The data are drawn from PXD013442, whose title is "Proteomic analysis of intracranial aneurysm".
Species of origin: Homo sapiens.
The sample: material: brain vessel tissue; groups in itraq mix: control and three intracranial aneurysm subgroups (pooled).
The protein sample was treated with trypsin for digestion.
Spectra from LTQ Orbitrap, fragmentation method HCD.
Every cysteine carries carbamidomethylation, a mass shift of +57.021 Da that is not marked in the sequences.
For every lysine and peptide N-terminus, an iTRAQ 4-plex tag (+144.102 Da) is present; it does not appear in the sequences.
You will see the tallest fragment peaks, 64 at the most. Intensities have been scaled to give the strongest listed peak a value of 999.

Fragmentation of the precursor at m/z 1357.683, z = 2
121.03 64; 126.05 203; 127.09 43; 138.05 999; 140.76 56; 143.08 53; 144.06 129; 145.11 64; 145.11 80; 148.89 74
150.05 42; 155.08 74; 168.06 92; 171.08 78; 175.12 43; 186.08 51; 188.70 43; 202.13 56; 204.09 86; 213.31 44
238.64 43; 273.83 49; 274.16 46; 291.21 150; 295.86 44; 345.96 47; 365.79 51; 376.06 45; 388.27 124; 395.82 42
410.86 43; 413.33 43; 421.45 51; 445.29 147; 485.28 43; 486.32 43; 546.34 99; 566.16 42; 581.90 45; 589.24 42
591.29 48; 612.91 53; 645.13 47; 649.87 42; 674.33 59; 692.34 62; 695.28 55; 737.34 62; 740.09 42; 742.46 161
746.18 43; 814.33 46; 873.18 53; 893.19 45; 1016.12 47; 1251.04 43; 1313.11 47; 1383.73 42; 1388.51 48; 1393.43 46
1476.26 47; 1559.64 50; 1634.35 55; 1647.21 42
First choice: EPGYTPPGAGNQNPPGMYPVTGPK
Estimated probability: 90%
Modified residues: only the fixed ones
Monoisotopic mass: 2713.3414 Da
Matched intensity: 19%
Bond coverage: 8 of 23
Taxon: Homo sapiens
Order taken from the database: P2-Y4, P6-Y18, P19-V20
What each peak is:
y6: 742.46
y1: 291.21
y3: 445.29
y2: 388.27
y4: 546.34
b5: 692.34
b5-H2O: 674.33
b4: 591.29
b1: 274.16
y12-H2O: 1383.73